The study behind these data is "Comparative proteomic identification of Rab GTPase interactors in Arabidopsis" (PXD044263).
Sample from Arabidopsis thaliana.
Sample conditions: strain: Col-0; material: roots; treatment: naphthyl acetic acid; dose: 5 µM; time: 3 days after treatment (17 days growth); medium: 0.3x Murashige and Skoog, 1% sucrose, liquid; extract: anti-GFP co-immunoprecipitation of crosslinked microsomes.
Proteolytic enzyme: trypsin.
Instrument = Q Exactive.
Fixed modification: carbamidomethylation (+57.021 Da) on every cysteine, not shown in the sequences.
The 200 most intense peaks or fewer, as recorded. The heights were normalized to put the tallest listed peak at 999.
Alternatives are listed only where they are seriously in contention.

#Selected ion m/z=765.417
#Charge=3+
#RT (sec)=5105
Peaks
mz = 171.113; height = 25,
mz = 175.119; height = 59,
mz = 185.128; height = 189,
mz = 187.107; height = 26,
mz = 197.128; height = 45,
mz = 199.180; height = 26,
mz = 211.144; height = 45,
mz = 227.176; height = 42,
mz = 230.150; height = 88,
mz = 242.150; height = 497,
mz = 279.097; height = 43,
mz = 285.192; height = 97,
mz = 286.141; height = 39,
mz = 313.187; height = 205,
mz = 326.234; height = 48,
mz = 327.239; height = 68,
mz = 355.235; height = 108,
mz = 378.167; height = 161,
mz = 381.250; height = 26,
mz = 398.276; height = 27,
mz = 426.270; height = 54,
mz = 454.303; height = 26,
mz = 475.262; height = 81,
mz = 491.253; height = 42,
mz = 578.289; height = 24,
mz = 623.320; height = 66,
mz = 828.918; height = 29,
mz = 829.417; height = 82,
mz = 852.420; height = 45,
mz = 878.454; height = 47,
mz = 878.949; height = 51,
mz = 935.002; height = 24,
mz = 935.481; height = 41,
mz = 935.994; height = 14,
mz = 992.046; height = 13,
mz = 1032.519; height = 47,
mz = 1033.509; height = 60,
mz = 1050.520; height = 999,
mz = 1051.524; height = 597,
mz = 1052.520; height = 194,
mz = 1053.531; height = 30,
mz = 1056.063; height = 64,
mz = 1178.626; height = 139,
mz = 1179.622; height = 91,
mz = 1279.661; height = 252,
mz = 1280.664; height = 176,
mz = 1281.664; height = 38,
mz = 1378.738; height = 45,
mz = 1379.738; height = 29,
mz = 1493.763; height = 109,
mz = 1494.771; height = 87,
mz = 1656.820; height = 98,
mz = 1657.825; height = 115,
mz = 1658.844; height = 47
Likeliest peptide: ALGALLVYDVTKPTTFENVSR [99%]
Calculated mass: 2293.2318 Da | Matched intensity: 87% | Neutral mass: 2293.229 Da
Peak annotations: internal LG = 171.11, y(1) = 175.12, b(2) = 185.13, internal VS = 187.11, internal LL-CO = 199.18, internal LL = 227.18, internal TK = 230.15, b(3) = 242.15, internal YD = 279.10, a(4) = 285.19, b(4) = 313.19, internal LGAL = 355.24, internal VYD = 378.17, a(5) = 398.28, b(5) = 426.27, y(4) = 475.26, internal LVYD = 491.25, y(14)^2 = 828.92, y(7) = 852.42, y(15)^2 = 878.45, y(15)^2+i = 878.95, y(9)-H2O = 1032.52, y(9) = 1050.52, y(9)+i = 1051.52, y(9)+2i = 1052.52, y(9)+3i = 1053.53, y(10) = 1178.63, y(10)+i = 1179.62, y(11) = 1279.66, y(11)+i = 1280.66, y(11)+2i = 1281.66, y(12) = 1378.74, y(12)+i = 1379.74, y(13) = 1493.76, y(13)+i = 1494.77, y(14) = 1656.82, y(14)+i = 1657.83